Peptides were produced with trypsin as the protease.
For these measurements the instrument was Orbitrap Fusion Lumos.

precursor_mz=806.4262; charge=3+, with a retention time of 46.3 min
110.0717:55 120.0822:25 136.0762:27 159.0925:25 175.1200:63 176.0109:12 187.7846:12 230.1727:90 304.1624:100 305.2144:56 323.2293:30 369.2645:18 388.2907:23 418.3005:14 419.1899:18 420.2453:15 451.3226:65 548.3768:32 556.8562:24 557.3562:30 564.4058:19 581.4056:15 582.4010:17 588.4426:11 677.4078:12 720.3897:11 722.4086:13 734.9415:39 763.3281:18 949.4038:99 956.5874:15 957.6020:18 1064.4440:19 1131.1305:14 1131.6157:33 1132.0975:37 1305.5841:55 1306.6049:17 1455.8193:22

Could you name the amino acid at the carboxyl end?
Arginine (R).

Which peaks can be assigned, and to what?
y(1) 175.1200, y(2) 304.1624, y(3) 419.1899, y(6) 763.3281, y(7) 949.4038, y(8) 1064.4440, y(10) 1305.5841, b(1)^2+ 369.2645, b(4)^2+ 556.8562, b(7)^2+ 734.9415, F immonium 120.0822, W immonium 159.0925, intact tag 305.2144, b(4)^2+ isotope 557.3562

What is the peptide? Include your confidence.
(tmtpro)-K(tmtpro)IFDLQDWSQEDER
Conf.: 99%

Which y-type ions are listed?
y1, y2, y3, y6, y7, y8 and y10.

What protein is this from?
Succinate--CoA ligase [ADP-forming] subunit beta, mitochondrial (Sucla2, Q9Z2I9), residues 287 to 300.

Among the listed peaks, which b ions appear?
b1, b4 and b7.